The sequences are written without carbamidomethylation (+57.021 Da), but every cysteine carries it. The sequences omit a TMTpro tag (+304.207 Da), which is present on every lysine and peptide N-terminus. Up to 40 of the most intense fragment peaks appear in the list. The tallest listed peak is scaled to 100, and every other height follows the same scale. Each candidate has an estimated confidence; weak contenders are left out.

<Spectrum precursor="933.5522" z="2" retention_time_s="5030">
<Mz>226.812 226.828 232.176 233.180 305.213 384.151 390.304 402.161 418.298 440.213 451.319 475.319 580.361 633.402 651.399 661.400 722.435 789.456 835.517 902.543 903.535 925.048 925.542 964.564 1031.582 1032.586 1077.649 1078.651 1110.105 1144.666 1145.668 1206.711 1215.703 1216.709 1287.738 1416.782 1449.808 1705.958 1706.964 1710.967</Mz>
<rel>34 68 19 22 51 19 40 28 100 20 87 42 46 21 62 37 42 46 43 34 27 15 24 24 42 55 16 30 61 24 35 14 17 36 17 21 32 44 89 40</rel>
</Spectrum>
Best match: IGWQLELAAEK (99%)
Mods: only the fixed ones; Calculated monoisotopic mass: 1865.0908 Da; Error: -0.5 ppm; Bonds covered: 10 of 10; Precursor neutral mass: 1865.090 Da
Peak assignments:
whole tag: 305.21
a1: 390.30
b1: 418.30
y1: 451.32
b2: 475.32
y2: 580.36
a3: 633.40
y3: 651.40
b3: 661.40
y4: 722.44
b4: 789.46
y5: 835.52
b5: 902.54
y6: 964.56
b6: 1031.58
y7: 1077.65
b7: 1144.67
b8: 1215.70

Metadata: The proteins had been digested by trypsin. The mass spectrometer used for acquisition was Orbitrap Fusion Lumos.